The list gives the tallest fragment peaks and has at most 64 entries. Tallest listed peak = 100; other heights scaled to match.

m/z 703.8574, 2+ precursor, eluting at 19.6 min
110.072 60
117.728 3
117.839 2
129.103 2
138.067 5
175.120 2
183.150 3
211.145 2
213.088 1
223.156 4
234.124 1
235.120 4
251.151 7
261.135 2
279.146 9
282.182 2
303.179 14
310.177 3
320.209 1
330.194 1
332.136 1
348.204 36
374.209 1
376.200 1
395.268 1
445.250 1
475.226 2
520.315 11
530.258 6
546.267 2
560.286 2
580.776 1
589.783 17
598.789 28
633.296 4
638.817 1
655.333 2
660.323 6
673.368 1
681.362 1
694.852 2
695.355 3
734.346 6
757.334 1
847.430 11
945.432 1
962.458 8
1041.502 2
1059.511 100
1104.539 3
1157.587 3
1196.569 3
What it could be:
1. PLHPDLTSAGDAGR	high, 99%
Modified residues: none | Molecular formula: C59H95N19O21 | Calculated monoisotopic mass: 1405.6950 Da | Explained intensity: 85% | Bond coverage: 11 of 13 | Termini: one end was not made by the enzyme
Marked peaks: 110.07 [immonium H] | 175.12 [y1+] | 183.15 [a2+] | 211.15 [b2+] | 213.09 [internal-PD] | 223.16 [internal-LH-CO] | 235.12 [internal-HP] | 251.15 [internal-LH] | 303.18 [y3+] | 320.21 [a3+] | 330.19 [b3-H2O+] | 348.20 [b3+] | 475.23 [y5+] | 530.26 [y11++] | 546.27 [y6+] | 560.29 [b5+] | 589.78 [y12-H2O++] | 598.79 [y12++] | 633.30 [y7+] | 655.33 [y13++] | 673.37 [b6+] | 694.85 [parent-H2O++] | 695.36 [parent-H2O++ isotope] | 734.35 [y8+] | 847.43 [y9+] | 945.43 [y10-NH3+] | 962.46 [y10+] | 1041.50 [y11-H2O+] | 1059.51 [y11+] | 1104.54 [b11+] | 1196.57 [y12+]

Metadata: Species listed for the study: Nitratidesulfovibrio vulgaris str. Hildenborough and Methanococcus maripaludis S2. Recorded for this sample: material: whole cells; medium: CCMA medium, anaerobic, 37 °C; time: stationary phase. The protein sample was treated with trypsin for digestion. Run on Orbitrap Exploris 480, fragmented with HCD.